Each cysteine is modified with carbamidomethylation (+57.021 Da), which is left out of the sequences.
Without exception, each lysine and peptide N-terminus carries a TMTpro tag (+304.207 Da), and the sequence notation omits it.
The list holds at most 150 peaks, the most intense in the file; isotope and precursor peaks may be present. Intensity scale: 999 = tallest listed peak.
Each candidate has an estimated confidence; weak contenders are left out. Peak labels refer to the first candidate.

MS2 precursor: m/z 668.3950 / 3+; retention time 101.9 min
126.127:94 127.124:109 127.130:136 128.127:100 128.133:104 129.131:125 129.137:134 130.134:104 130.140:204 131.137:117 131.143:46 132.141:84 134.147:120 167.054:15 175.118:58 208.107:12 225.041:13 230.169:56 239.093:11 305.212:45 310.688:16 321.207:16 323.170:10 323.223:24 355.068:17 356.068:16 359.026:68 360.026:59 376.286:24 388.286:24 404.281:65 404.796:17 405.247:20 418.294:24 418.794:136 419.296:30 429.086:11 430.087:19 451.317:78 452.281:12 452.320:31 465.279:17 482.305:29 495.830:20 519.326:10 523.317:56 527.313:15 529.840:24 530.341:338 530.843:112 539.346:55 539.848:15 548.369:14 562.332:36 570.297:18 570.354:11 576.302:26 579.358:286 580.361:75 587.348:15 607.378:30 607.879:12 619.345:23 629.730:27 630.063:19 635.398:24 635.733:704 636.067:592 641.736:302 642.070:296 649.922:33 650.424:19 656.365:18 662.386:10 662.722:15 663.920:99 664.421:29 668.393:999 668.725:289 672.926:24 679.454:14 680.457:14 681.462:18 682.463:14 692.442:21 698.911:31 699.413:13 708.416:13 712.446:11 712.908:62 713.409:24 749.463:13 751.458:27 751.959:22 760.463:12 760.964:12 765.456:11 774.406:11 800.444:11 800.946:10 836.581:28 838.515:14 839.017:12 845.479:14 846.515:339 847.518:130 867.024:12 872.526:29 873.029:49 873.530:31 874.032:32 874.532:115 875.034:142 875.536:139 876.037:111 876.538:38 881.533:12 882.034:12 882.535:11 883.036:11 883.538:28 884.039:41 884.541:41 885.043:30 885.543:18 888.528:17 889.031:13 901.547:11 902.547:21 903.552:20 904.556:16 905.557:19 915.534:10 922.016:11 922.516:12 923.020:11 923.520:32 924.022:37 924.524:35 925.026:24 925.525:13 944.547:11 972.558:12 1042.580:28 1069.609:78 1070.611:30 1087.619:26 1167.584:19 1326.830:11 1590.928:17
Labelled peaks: {"126.127": "tag reporter", "127.124": "tag reporter", "127.130": "tag reporter", "128.127": "tag reporter", "128.133": "tag reporter", "129.131": "tag reporter", "129.137": "tag reporter", "130.134": "tag reporter", "130.140": "tag reporter", "131.137": "tag reporter", "131.143": "tag reporter", "132.141": "tag reporter", "134.147": "tag reporter", "175.118": "y1", "305.212": "intact tag", "376.286": "a1", "404.281": "b1", "405.247": "int LPPP", "418.794": "b2 2+", "419.296": "b2 2+ M+1", "465.279": "y4-NH3", "482.305": "y4", "495.830": "b4 2+", "530.341": "b5-H3PO4 2+", "530.843": "b5-H3PO4 2+ M+1", "562.332": "y5-NH3", "579.358": "y5", "580.361": "y5 M+1", "607.378": "b7-H3PO4 2+", "607.879": "b7-H3PO4 2+ M+1", "619.345": "b6-NH3 2+", "635.733": "p-H3PO4 3+", "636.067": "p-H3PO4 3+ M+1", "656.365": "b7 2+", "662.386": "p-H2O 3+", "662.722": "p-NH3 3+", "663.920": "b8-H3PO4 2+", "664.421": "b8-H3PO4 2+ M+1", "668.393": "p 3+", "668.725": "p 3+ M+1", "692.442": "y6", "712.446": "b9-H3PO4 2+", "712.908": "b8 2+", "713.409": "b8 2+ M+1", "749.463": "y7", "751.458": "y12-H3PO4 2+", "751.959": "y12-H3PO4 2+ M+1", "800.444": "y12 2+", "800.946": "y12 2+ M+1", "836.581": "b2", "846.515": "y8", "847.518": "y8 M+1", "915.534": "y9-H3PO4", "972.558": "y10-H3PO4", "1069.609": "y11-H3PO4", "1070.611": "y11-H3PO4 M+1", "1167.584": "y11", "1326.830": "b8-H3PO4"}
Putative peptide: VKPGS[Phospho]PGLPPPLR
Estimated confidence: near certain, 99%
Formula: C77[13C]14H154N19[15N]4O24P | Calculated monoisotopic mass: 2002.1626 Da | Mass error: +0.3 ppm | Matched intensity: 68% | Cleavages seen: 9 of 12 | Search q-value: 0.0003 | Stretches of unproven order: P3-G4, P10-L12

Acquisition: Recorded for this sample: fraction: 1. Proteolysis: trypsin. Tandem mass spectra were obtained by HCD.